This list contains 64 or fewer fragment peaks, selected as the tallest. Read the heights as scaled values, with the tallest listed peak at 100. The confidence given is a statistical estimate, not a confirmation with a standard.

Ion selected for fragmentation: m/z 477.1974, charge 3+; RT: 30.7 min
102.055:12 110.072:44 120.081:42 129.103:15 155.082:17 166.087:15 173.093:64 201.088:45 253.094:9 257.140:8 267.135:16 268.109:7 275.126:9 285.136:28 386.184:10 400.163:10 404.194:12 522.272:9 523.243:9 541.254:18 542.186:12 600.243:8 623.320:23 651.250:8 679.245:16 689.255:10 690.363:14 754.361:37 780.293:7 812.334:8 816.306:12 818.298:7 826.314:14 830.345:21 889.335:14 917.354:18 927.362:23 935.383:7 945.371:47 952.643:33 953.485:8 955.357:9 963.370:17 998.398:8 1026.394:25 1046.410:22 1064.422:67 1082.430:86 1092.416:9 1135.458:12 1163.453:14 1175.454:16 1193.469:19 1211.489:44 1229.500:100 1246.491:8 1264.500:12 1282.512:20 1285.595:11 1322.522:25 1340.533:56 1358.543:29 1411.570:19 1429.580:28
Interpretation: AEFHDSSDHHTF
Confidence: near certain, 99%
Close rivals: none
Mods: none; Organism: Homo sapiens; Observed mass: 1428.570 Da; Residues the ladder does not order: S6-D8
What each peak is:
102.055 12 imm(E)
110.072 44 imm(H)
120.081 42 imm(F)
129.103 15 unassigned
155.082 17 unassigned
166.087 15 y1
173.093 64 a2
201.088 45 b2
253.094 9 int HD
257.140 8 int FH-CO
267.135 16 y2
268.109 7 unassigned
275.126 9 int HH
285.136 28 int FH
386.184 10 y3-H2O
400.163 10 int FHD
404.194 12 y3
522.272 9 unassigned
523.243 9 y4-H2O
541.254 18 y4
542.186 12 unassigned
600.243 8 b5
623.320 23 unassigned
651.250 8 unassigned
679.245 16 unassigned
689.255 10 unassigned
690.363 14 unassigned
754.361 37 unassigned
780.293 7 unassigned
812.334 8 y7-H2O
816.306 12 unassigned
818.298 7 unassigned
826.314 14 unassigned
830.345 21 y7
889.335 14 b8
917.354 18 unassigned
927.362 23 y8-H2O
935.383 7 unassigned
945.371 47 y8
952.643 33 unassigned
953.485 8 unassigned
955.357 9 unassigned
963.370 17 unassigned
998.398 8 a9
1026.394 25 b9
1046.410 22 unassigned
1064.422 67 y9-H2O
1082.430 86 y9
1092.416 9 unassigned
1135.458 12 a10
1163.453 14 b10
1175.454 16 unassigned
1193.469 19 unassigned
1211.489 44 y10-H2O
1229.500 100 y10
1246.491 8 b11-H2O
1264.500 12 b11
1282.512 20 unassigned
1285.595 11 unassigned
1322.522 25 unassigned
1340.533 56 y11-H2O
1358.543 29 y11
1411.570 19 unassigned
1429.580 28 p

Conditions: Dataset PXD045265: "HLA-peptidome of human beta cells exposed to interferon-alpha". The biological material was derived from Homo sapiens. Recorded for this sample: strain: ECN90 beta-cell line; material: pancreatic beta cells; treatment: interferon-alpha; fraction: odd HPLC fractions pool. The peptides went into the measurement without being digested by a protease. Acquisition was done on Q Exactive HF.